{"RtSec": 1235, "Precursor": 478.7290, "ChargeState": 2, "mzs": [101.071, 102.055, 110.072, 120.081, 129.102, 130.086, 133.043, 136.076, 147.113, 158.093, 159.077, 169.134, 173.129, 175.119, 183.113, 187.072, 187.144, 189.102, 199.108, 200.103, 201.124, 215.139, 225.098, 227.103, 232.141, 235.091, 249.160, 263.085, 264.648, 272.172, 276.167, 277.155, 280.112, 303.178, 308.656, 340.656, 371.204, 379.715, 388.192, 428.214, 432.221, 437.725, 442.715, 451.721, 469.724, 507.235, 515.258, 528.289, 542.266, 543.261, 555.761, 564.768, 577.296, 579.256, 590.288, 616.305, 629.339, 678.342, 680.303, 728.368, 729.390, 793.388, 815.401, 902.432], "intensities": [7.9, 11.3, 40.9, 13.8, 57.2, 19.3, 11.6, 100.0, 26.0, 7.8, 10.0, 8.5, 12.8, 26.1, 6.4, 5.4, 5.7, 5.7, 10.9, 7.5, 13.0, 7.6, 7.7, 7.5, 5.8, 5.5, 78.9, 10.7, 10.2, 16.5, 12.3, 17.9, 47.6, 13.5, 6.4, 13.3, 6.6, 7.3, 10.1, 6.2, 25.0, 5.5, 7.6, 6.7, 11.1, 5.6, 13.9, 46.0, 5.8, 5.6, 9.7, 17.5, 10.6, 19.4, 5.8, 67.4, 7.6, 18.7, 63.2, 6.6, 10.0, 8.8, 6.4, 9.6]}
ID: YLTM[Oxidation]EAGR
Estimated confidence: very strong, 99%
Molecular formula: C40H65N11O14S | Neutral mass: 955.443 Da | Order taken from the database: none
Labelled peaks:
102.055 E immonium
136.076 Y immonium
158.093 y1-NH3
175.119 y1
232.141 y2
249.160 a2
277.155 b2
303.178 y3
308.656 y6-CH4SO 2+
340.656 y6 2+
388.192 y7-H2O 2+
432.221 y4
469.724 precursor-H2O 2+
515.258 y5-CH4SO
579.256 y5
616.305 y6-CH4SO
680.303 y6
729.390 y7-CH4SO
793.388 y7

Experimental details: The sample was prepared from Mus musculus. Experimental condition: strain: T. gondii ME49 expressing GFP and luciferase; material: bone marrow-derived dendritic cells; treatment: Toxoplasma gondii infection; time: 2 h post-infection. Enzyme: trypsin. Mass spectrometer Q Exactive HF, fragmentation HCD.